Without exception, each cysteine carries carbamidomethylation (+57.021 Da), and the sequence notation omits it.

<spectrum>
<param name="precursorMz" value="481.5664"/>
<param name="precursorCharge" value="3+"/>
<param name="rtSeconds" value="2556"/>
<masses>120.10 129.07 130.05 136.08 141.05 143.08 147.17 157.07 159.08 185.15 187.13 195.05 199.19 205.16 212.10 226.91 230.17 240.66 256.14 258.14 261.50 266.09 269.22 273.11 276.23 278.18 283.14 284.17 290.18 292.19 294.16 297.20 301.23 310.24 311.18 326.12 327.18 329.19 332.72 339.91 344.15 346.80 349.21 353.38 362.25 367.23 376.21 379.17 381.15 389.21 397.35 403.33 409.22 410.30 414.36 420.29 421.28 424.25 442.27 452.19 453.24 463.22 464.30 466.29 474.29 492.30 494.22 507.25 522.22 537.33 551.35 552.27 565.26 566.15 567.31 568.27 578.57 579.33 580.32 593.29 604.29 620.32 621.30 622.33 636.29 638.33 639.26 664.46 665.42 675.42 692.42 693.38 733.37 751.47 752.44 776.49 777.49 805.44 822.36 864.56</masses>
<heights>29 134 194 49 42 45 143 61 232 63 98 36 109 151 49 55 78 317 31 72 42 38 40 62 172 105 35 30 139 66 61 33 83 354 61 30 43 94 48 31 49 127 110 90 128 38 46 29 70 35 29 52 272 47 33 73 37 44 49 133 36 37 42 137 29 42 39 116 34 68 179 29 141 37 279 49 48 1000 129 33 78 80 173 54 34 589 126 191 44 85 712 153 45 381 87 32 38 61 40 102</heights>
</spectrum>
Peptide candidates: {"ADGHAIWANSAAMK": "possible", "ADGHALWANSAAMK": "possible"}
Annotation under the best match:
| m/z | ion |
|---|---|
| 692.42 | y7 |
| 751.47 | b7 |
| 159.08 | immonium W |
| 621.30 | y6 |
| 693.38 | y7 iso1 |
| 147.17 | y1 |
| 565.26 | b6 |
| 452.19 | b5 |
| 346.80 | y7 2+ |
| 507.25 | y5 |
| 349.21 | y3 |
| 278.18 | y2 |
| 187.13 | b2 |
| 752.44 | b7 iso1 |
| 420.29 | y4 |
| 381.15 | b4 |
| 622.33 | y6 iso1 |
| 376.21 | b7 2+ |
| 822.36 | b8 |
| 566.15 | b6 iso1 |
| 453.24 | b5 iso1 |

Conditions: Species listed for the study: Rhizobium sp. Leaf68 and Sphingomonas sp. Leaf257. Proteins were cut into peptides with trypsin. Instrument used: Orbitrap Fusion. Fragmentation used: HCD. Expect fragment mass errors of up to 0.5 m/z.